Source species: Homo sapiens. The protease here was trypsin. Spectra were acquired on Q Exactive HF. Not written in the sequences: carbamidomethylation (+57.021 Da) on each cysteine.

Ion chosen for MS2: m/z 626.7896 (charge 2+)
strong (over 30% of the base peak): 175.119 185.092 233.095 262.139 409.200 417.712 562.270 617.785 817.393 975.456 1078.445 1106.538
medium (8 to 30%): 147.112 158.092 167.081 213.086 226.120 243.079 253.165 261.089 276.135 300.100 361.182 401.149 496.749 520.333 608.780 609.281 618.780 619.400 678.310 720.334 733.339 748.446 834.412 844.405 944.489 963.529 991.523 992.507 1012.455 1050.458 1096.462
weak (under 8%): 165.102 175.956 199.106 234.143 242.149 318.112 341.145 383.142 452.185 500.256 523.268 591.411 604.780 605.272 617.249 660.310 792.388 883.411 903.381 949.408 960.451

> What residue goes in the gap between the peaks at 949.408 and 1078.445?
The residue mass of glutamate (E) is 129.043, which matches the gap of 129.037.

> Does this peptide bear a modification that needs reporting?
Nope.

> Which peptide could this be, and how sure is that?
EMGTPGYRGER
How sure: 99%

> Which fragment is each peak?
175.119 is y1 | 617.785 is p-18^2+ | 817.393 is y7-17 | 562.270 is y10^2+ | 233.095 is a2 | 409.200 is y7-17^2+ | 1078.445 is b10 | 975.456 is y9-17 | 417.712 is y7^2+ | 834.412 is y7 | 243.079 is b2-18 | 361.182 is y3 | 158.092 is y1-17 | 261.089 is b2 | 401.149 is b4-18 | 720.334 is y6-17 | 1050.458 is a10 | 496.749 is y9^2+ | 300.100 is b3-18 | 992.507 is y9 | 199.106 is internal TP | 500.256 is y4-17 | 660.310 is internal PGYRGE | 318.112 is b3 | 949.408 is b9

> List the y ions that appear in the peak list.
y1, y3, y7, y9 and y10.

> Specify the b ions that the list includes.
b2, b3, b9 and b10.

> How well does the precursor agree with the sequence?
Calculation gives m/z 626.7906, hence an error of -1.6 ppm.